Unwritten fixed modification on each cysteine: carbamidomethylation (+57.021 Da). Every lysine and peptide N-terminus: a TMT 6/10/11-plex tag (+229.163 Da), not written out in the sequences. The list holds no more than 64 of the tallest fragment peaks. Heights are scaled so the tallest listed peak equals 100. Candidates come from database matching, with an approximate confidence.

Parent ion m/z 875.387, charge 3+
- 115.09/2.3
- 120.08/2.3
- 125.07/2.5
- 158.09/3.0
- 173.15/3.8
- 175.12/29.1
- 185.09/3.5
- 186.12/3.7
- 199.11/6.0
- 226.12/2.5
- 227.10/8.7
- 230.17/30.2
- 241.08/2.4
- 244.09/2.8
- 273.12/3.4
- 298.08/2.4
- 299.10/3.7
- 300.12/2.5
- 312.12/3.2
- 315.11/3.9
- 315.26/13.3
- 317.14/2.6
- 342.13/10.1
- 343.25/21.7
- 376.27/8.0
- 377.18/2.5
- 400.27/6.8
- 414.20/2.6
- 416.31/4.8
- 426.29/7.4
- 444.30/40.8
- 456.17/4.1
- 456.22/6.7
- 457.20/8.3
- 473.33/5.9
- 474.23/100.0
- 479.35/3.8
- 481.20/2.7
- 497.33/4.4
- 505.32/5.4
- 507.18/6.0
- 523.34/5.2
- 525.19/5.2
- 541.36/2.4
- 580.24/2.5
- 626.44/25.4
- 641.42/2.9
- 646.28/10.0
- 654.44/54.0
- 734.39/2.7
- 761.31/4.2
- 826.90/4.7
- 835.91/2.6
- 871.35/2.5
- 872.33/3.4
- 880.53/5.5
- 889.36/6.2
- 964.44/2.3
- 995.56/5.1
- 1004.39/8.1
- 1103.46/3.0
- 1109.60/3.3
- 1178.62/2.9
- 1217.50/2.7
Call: LTPLPEDNS(+79.97)MNVDQDGDPSDR (99%)
Monoisotopic mass: 2623.1312 Da
Share of listed intensity explained: 81%
Backbone bonds with an ion: 16 of 20
Source protein: DNA-dependent protein kinase catalytic subunit (PRKDC, P78527)
Protein positions: 3197-3217
Species: Homo sapiens
Order taken from the database: P5-E6, S9-M10, G16-D17, S19-D20
Peaks accounted for: 175.12 is y(1) | 377.18 is y(3) | 474.23 is y(4) | 646.28 is y(6) | 761.31 is y(7) | 889.36 is y(8) | 1004.39 is y(9) | 1103.46 is y(10) | 1217.50 is y(11) | 343.25 is b(1) | 444.30 is b(2) | 541.36 is b(3) | 654.44 is b(4) | 880.53 is b(6) | 995.56 is b(7) | 1109.60 is b(8) | 158.09 is y(1)-NH3 | 273.12 is y(2)-NH3 | 456.22 is y(4)-H2O | 457.20 is y(4)-NH3 | 871.35 is y(8)-H2O | 872.33 is y(8)-NH3 | 426.29 is b(2)-H2O | 523.34 is b(3)-H2O | 1178.62 is b(9)-H3PO4 | 315.26 is a(1) | 416.31 is a(2) | 626.44 is a(4) | 185.09 is int PS | 199.11 is int TP | 227.10 is int PE | 244.09 is int DQ | 300.12 is int DPS | 342.13 is int PED | 456.17 is int PEDN | 230.17 is tag ion

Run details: Source organism: Homo sapiens. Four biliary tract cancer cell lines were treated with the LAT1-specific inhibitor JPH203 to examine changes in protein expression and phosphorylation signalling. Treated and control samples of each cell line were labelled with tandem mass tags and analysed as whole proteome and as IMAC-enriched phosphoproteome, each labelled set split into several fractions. Conditions of this sample: strain: HuCCT1; material: biliary tract cancer cells; extract: IMAC phosphopeptide enrichment. Protein digestion was performed with trypsin. For these measurements the instrument was Q Exactive.